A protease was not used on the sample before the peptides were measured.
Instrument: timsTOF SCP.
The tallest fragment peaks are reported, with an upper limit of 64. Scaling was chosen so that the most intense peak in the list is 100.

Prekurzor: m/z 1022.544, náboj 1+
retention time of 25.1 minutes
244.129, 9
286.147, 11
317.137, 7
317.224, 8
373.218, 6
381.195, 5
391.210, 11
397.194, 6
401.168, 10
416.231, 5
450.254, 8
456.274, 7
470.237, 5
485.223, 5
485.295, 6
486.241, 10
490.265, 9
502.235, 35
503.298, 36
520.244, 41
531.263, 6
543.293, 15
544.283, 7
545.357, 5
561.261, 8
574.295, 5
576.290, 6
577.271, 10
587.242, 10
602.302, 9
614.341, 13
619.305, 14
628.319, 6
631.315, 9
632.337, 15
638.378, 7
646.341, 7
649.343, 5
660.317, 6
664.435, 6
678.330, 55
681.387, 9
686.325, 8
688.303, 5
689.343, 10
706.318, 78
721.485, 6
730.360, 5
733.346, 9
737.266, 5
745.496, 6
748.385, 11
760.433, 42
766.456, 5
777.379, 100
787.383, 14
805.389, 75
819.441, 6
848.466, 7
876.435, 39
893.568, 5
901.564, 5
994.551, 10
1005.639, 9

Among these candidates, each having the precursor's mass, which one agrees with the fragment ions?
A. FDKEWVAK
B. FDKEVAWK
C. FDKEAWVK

FDKEWVAK (A). Matches (b and y ions) = 9 for A, 7 for B and 7 for C.

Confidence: almost certain
Matched peaks:
mz,ion
244.129,int(DK)
317.224,y3
391.210,b3
485.295,y4-H2O
486.241,int(EWVA)
502.235,b4-H2O
503.298,y4
520.244,b4
543.293,int(KEWV)
614.341,y5-H2O
632.337,y5
678.330,a5
688.303,b5-H2O
706.318,b5
760.433,y6
787.383,b6-H2O
805.389,b6
876.435,b7